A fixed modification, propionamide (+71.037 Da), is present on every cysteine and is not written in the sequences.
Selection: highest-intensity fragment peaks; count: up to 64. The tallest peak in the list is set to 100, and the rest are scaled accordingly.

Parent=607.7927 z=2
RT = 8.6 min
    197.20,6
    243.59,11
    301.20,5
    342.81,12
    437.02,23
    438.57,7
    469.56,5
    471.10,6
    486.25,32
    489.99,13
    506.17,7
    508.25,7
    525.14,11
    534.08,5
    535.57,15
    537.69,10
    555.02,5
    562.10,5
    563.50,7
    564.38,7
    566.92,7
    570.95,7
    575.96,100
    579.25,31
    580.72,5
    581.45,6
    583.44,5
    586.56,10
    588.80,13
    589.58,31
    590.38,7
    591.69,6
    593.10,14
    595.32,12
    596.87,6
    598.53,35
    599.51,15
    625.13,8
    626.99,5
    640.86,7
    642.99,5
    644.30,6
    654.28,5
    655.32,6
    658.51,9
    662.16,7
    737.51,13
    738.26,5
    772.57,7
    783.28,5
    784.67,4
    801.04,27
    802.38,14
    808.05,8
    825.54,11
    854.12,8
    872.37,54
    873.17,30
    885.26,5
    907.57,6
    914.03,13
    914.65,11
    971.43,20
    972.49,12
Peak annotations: y(3) (301.20), y(8)++ (437.02), y(9)++ or b(10)++ (486.25), y(5)-NH3 (508.25), y(5) (525.14), y(10)++ (535.57), y(11)++ (579.25), precursor-H2O++ (598.53), y(6) (654.28), y(7)-H2O (783.28), y(7) (801.04), y(8) (872.37), y(9) or b(10) (971.43)
Shortlist:
- GSVVAM(ox)ESHGPK (confident, 99%)
Mods: oxidation on M6
Formula: C50H83N15O18S
Calculated mass: 1213.5761 Da
Error: -4.3 ppm
Backbone bonds with an ion: 7 of 11
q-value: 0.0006
Protein: ABC transporter substrate-binding protein (Defa_00720, A0ABQ0E4B5)
Residues the ladder does not order: S8-H9, G10-K12

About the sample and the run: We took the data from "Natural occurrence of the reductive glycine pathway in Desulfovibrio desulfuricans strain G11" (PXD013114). organism=Desulfovibrio falkowii. Experimental condition: strain: G11 (DSM 7057); material: cells; medium: heterotrophic (acetate/H2/CO2/sulphate); time: late exponential phase. Proteins were cut into peptides with trypsin. Note that the data were acquired on LTQ Orbitrap with CID fragmentation. Expect fragment mass errors of up to 0.5 m/z.